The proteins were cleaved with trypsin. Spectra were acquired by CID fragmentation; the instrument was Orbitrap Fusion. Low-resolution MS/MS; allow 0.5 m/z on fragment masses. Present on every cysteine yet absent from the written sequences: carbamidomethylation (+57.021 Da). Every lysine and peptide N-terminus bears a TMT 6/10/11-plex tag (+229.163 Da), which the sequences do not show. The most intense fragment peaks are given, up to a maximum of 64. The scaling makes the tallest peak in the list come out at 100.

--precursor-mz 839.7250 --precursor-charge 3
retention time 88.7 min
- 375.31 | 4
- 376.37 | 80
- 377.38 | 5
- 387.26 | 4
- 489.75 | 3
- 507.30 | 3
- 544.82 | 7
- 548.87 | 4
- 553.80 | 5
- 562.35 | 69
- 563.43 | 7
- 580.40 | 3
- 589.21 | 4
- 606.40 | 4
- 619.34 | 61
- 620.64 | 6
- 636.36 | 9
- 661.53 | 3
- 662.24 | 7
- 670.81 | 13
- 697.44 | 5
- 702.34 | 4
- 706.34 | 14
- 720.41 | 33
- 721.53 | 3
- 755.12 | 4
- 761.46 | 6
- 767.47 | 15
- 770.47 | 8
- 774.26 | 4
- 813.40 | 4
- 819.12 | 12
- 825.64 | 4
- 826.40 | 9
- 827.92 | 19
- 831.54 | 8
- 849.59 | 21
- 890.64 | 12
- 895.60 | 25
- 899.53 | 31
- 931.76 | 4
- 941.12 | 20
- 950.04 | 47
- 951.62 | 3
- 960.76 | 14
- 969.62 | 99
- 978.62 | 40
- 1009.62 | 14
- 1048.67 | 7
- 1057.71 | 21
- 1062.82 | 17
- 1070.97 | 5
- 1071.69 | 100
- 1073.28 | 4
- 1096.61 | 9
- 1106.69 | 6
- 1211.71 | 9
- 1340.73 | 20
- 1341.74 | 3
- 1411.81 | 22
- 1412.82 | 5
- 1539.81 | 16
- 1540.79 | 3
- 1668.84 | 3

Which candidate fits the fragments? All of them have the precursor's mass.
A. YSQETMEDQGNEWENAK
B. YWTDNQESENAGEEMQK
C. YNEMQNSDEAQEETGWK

C (YNEMQNSDEAQEETGWK).

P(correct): 0.99
Labelled peaks: 376.37 y1, 562.35 y2, 619.34 y3, 720.41 y4, 849.59 y5, 978.62 y6, 1106.69 y7, 553.80 y7 2+, 755.12 y11 2+, 507.30 b2, 636.36 b3, 767.47 b4, 895.60 b5, 1009.62 b6, 1096.61 b7, 1211.71 b8, 606.40 b8 2+, 1340.73 b9, 670.81 b9 2+, 1411.81 b10, 706.34 b10 2+, 1539.81 b11, 770.47 b11 2+, 1668.84 b12, 899.53 b13 2+, 950.04 b14 2+, 1071.69 b16 2+, 831.54 y5-H2O, 580.40 y8-H2O 2+, 697.44 b10-H2O 2+, 761.46 b11-H2O 2+, 890.64 b13-H2O 2+, 941.12 b14-H2O 2+, 969.62 b15-H2O 2+, 1062.82 b16-H2O 2+ or y16 2+, 377.38 y1 iso1, 563.43 y2 iso1, 721.53 y4 iso1, 1341.74 b9 iso1, 1412.82 b10 iso1, 1540.79 b11 iso1